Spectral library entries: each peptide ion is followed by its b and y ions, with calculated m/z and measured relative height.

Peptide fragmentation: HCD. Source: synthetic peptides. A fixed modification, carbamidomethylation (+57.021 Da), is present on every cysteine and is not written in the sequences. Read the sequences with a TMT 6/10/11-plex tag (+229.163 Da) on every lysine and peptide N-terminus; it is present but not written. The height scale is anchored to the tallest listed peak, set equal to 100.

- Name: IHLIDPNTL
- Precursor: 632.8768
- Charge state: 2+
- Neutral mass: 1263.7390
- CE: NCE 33
132.102 2.00 y(1)
233.150 10.00 y(2)
343.254 10.00 b(1)
347.193 2.00 y(3)
353.744 3.00 b(4)++
411.258 49.00 b(5)++
444.245 20.00 y(4)
459.784 9.00 b(6)++
480.313 26.00 b(2)
516.806 28.00 b(7)++
559.272 4.00 y(5)
567.329 9.00 b(8)++
593.397 35.01 b(3)
706.481 37.01 b(4)
821.508 100.00 b(5)
918.561 1.00 b(6)
1032.604 7.00 b(7)

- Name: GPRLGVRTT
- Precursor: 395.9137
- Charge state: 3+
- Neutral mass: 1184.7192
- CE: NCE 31
120.066 22.00 y(1)
221.113 8.00 y(2)
270.676 45.00 b(3)++
287.192 58.01 b(1)
327.218 21.00 b(4)++
355.729 18.01 b(5)++
377.214 12.00 y(3)
384.244 8.00 b(2)
405.263 33.01 b(6)++
450.275 9.00 y(8)++
476.283 17.00 y(4)
483.314 8.00 b(7)++
533.304 100.00 y(5)
646.388 52.00 y(6)
710.451 2.00 b(5)
809.519 3.00 b(6)

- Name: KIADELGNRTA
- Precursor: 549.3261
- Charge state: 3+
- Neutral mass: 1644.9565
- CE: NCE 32
191.103 9.00 y(2)
294.218 27.00 b(1)++
347.204 3.00 y(3)
350.760 20.00 b(2)++
386.278 18.99 b(3)++
443.792 100.00 b(4)++
461.247 2.00 y(4)
508.313 42.99 b(5)++
518.268 12.00 y(5)
564.855 21.00 b(6)++
587.428 2.00 b(1)
593.366 17.00 b(7)++
631.352 17.00 y(6)
650.387 14.00 b(8)++
728.438 2.00 b(9)++
760.395 35.01 y(7)
875.422 10.00 y(8)
946.459 8.00 y(9)
1059.543 5.00 y(10)

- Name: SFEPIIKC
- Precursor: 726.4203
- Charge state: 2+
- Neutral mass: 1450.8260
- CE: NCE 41
179.048 1.00 y(1)
317.202 62.01 b(1)
464.271 41.99 b(2)
536.306 62.99 y(2)
593.313 100.00 b(3)
637.400 11.00 b(7)++
649.390 37.99 y(3)
690.366 33.01 b(4)
762.474 7.00 y(4)
803.450 42.99 b(5)
859.527 58.01 y(5)
916.534 18.01 b(6)
988.570 5.00 y(6)
1135.638 3.00 y(7)

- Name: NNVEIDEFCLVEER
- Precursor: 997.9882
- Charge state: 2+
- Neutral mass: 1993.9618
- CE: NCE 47
175.119 96.00 y(1)
304.162 58.98 y(2)
344.213 87.99 b(1)
433.204 8.00 y(3)
458.256 100.00 b(2)
532.273 5.00 y(4)
557.324 41.99 b(3)
645.357 6.00 y(5)
686.367 70.02 b(4)
799.451 10.00 b(5)
805.387 3.00 y(6)
914.478 37.01 b(6)
952.456 5.00 y(7)
1043.521 16.00 b(7)
1081.498 7.00 y(8)
1190.589 2.00 b(8)

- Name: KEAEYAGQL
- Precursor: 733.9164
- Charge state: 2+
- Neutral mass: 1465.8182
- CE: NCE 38
132.102 4.00 y(1)
260.160 5.00 y(2)
317.182 3.00 y(3)
458.779 100.00 b(4)++
540.310 83.01 b(5)++
575.829 60.01 b(6)++
587.428 7.00 b(1)
604.340 54.00 b(7)++
668.369 35.01 b(8)++
716.471 6.00 b(2)
787.508 5.00 b(3)
916.550 15.00 b(4)
1079.614 9.00 b(5)
1150.651 7.00 b(6)
1207.672 9.00 b(7)

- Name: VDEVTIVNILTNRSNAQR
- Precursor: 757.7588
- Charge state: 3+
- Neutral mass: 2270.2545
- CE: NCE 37
175.119 100.00 y(1)
303.178 7.89 y(2)
329.239 34.20 b(1)
366.199 5.26 y(6)++
374.215 7.89 y(3)
423.220 5.26 y(7)++
444.266 60.55 b(2)
473.744 5.26 y(8)++
488.258 7.89 y(4)
530.286 5.26 y(9)++
573.308 28.96 b(3)
575.290 15.78 y(5)
586.828 5.26 y(10)++
643.850 2.63 y(11)++
672.377 23.68 b(4)
693.384 5.26 y(12)++
749.926 5.26 y(13)++
773.424 47.36 b(5)
800.450 10.53 y(14)++
848.993 2.63 b(13)++
849.984 13.16 y(15)++
886.508 26.32 b(6)
892.509 2.63 b(14)++
914.505 28.96 y(16)++
949.531 5.26 b(15)++
972.019 21.06 y(17)++
985.049 2.63 b(16)++
985.577 13.16 b(7)
1049.079 15.78 b(17)++
1059.565 15.78 y(9)
1099.620 10.53 b(8)

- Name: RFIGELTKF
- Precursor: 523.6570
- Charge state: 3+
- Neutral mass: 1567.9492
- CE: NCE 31
166.086 15.00 y(1)
193.639 10.00 b(1)++
267.173 7.00 b(2)++
323.716 3.00 b(3)++
352.226 5.00 b(4)++
369.242 4.00 y(4)++
386.271 8.00 b(1)
416.748 68.02 b(5)++
473.290 23.00 b(6)++
523.344 75.98 y(2)
624.392 100.00 y(3)
646.424 4.00 b(3)
702.442 7.00 b(8)++
703.445 9.00 b(4)
737.476 43.99 y(4)
832.488 27.00 b(5)
866.518 5.00 y(5)
923.540 12.00 y(6)
945.572 7.00 b(6)
1036.624 4.00 y(7)
1046.620 7.00 b(7)
1183.692 4.00 y(8)

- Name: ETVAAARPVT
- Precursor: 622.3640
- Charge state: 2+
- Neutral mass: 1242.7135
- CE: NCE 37
343.203 2.00 y(7)++
359.213 32.01 b(1)
460.260 21.00 b(2)
472.288 14.00 y(4)
543.325 11.00 y(5)
559.329 23.00 b(3)
614.362 15.00 y(6)
630.366 46.00 b(4)
685.399 32.01 y(7)
701.403 75.98 b(5)
772.440 100.00 b(6)
784.468 23.00 y(8)
885.515 56.98 y(9)
1025.594 2.00 b(8)